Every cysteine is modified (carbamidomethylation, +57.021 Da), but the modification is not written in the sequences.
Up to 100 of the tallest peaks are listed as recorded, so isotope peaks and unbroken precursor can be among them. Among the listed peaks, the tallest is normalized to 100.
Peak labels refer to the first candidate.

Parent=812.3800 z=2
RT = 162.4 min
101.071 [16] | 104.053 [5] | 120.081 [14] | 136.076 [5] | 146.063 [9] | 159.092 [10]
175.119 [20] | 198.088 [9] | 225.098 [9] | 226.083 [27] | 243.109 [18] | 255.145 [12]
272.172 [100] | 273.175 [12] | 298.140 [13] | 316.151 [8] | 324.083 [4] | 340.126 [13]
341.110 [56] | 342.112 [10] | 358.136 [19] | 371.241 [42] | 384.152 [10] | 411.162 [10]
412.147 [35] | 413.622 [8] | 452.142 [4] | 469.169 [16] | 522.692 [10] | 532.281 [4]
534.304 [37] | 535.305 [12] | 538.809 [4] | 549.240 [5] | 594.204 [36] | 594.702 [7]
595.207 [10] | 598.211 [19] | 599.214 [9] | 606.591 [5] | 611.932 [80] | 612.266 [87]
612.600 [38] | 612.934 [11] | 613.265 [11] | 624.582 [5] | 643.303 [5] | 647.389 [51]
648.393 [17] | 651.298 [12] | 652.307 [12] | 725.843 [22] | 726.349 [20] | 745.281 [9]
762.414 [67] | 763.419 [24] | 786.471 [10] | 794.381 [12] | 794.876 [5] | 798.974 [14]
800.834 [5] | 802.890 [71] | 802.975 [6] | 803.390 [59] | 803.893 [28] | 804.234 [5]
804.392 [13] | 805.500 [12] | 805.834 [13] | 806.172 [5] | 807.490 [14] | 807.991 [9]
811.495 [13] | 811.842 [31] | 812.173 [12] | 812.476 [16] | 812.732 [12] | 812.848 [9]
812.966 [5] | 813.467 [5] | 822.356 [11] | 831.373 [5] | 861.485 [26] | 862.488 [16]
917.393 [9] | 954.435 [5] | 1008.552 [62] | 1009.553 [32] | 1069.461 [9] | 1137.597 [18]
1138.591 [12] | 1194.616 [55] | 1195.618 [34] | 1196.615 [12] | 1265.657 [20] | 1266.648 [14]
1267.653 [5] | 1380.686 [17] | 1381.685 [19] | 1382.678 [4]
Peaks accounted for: 175.119 y1 +R; 272.172 y2 +P; 371.241 y3 +V; 534.304 y4 +Y; 647.389 y5 +L; 762.414 y6 +D; 861.485 y7 +V; 1008.552 y8 +F; 1137.597 y9 +E; 1194.616 y10 +G; 1265.657 y11 +A; 1380.686 y12 +D; 243.109 b2 +QN; 358.136 b3 +D; 255.145 y2-NH3; 225.098 b2-H2O; 226.083 b2-NH3; 340.126 b3-H2O; 341.110 b3-NH3; 411.162 b4-H2O; 412.147 b4-NH3; 469.169 b5-NH3; 598.211 b6-NH3; 745.281 b7-NH3; 101.071 a1; 802.890 parent-H2O^2; 120.081 Imm-F; 136.076 Imm-Y; 273.175 y2 M+1; 342.112 b3-NH3 M+1; 535.305 y4 M+1; 599.214 b6-NH3 M+1; 648.393 y5 M+1; 763.419 y6 M+1; 803.390 parent-H2O^2 M+1; 803.893 parent-H2O^2 M+2; 804.392 parent-H2O^2 M+3; 862.488 y7 M+1; 1009.553 y8 M+1; 1138.591 y9 M+1; 1195.618 y10 M+1; 1196.615 y10 M+2; 1381.685 y12 M+1; 1382.678 y12 M+2
Best candidate: QNDAGEFVDLYVPR with an M+1 precursor
ID confidence: 90%
Modifications: none
Calculated mass: 1621.7736 Da
Protein's organism: Homo sapiens
Measured neutral mass: 1622.745 Da (M+1 peak)

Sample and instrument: The specimen is from Homo sapiens. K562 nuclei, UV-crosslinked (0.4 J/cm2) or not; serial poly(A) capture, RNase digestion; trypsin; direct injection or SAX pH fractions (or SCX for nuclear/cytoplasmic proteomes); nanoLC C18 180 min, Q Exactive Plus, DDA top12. Digestion of the proteins employed trypsin. Fragmented by HCD.